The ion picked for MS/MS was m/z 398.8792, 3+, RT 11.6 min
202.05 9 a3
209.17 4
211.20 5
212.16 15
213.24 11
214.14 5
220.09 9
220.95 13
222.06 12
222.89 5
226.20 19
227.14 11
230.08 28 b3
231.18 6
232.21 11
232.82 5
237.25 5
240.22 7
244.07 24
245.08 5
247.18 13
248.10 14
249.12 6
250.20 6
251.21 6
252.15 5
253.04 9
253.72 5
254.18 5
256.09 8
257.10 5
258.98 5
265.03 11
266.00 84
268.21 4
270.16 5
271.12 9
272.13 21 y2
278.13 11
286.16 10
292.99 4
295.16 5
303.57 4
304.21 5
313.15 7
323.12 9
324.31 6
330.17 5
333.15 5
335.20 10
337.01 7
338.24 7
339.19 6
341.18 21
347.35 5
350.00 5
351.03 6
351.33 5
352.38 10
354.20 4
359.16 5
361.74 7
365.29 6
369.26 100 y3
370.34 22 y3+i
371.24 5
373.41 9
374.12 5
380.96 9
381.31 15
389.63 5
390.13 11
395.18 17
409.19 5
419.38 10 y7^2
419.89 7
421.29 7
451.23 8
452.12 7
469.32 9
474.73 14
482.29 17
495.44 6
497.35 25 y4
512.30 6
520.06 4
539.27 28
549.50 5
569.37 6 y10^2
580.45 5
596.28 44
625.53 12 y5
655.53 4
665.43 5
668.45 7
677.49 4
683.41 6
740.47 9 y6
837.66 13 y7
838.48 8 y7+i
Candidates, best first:
1. GGDQPDKKPPR 99%
Precursor error: +0.4 ppm | Explained intensity: 24% | Backbone bonds with an ion: 8 of 10 | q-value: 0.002 | From protein: Ubiquitin carboxyl-terminal hydrolase 54 (USP54, Q70EL1) | Organism: Homo sapiens | Precursor neutral mass: 1193.616 Da

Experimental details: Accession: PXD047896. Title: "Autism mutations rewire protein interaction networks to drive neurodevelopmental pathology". The biological material was derived from Homo sapiens. Recorded for this sample: method: Orbitrap Fusion Lumos, label-free. Proteins were digested with trypsin. Precursor fragmentation: HCD. Fragment masses are of low resolution, good to about 0.5 m/z.